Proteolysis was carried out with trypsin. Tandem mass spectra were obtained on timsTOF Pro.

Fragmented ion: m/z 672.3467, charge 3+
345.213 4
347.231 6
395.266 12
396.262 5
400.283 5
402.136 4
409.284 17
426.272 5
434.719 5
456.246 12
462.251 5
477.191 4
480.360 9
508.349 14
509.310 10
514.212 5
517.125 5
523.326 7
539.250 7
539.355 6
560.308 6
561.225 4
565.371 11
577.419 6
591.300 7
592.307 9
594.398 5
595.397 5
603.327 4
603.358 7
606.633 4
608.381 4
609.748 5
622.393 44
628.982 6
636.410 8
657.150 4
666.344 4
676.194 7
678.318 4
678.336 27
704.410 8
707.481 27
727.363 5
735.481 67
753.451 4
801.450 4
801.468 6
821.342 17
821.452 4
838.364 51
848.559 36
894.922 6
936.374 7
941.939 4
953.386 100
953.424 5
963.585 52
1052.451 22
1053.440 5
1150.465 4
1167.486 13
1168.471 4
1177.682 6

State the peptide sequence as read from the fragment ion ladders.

In neutral form, the 3+ precursor at m/z 672.3467 has a mass of 2014.018 Da.

Here is the y series, read from the C-terminus and starting from water plus a proton (19.018):
y ion 347.231: +328.213 = a stretch that the mass alone does not identify
y ion 462.251: +115.020 = D
y ion 591.300: +129.049 = E
y ion 678.336: +87.036 = S
y ion 838.364: +160.028 = C(+57.02)
y ion 953.386: +115.022 = D
y ion 1052.451: +99.065 = V
y ion 1167.486: +115.035 = D
Delta (MH+ - last y): 847.54 = a stretch that the mass alone does not identify

b series read N-terminus first; origin at a proton (1.007):
b ion 409.284: +408.277 = a stretch that the mass alone does not identify
b ion 508.349: +99.065 = V
b ion 565.371: +57.022 = G
b ion 622.393: +57.022 = G
b ion 735.481: +113.088 = L/I
b ion 848.559: +113.078 = L/I
b ion 963.585: +115.026 = D
b ion 1177.682: +214.097 = a gap that fits D + V (order open)

Combined: <gap 408.277>VGGLLDVDC[Carbamidomethyl]SED<gap 328.213>. These steps give only the mass of each gap. Each L may be isoleucine.

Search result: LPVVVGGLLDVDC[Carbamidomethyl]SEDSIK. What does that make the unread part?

408.277 Da is LPVV, whose residues add up to 408.274.
328.213 Da is SIK, whose residues add up to 328.211.
Whole peptide: calculated 2014.029 Da, measured 2014.018.

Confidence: almost certain, 99%
Fragment matches: y3 = 347.231 | int PVVV = 395.266 | b4 = 409.284 | y4 = 462.251 | y8(2+) = 477.191 | b5 = 508.349 | int PVVVGG = 509.310 | b6 = 565.371 | y5 = 591.300 | a7 = 594.398 | b7 = 622.393 | parent-H2O(3+) = 666.344 | y6 = 678.336 | a8 = 707.481 | b8 = 735.481 | y7-NH3 = 821.342 | y7 = 838.364 | b9 = 848.559 | y8-NH3 = 936.374 | y8 = 953.386 | b10 = 963.585 | y9 = 1052.451 | y10-NH3 = 1150.465 | y10 = 1167.486 | b12 = 1177.682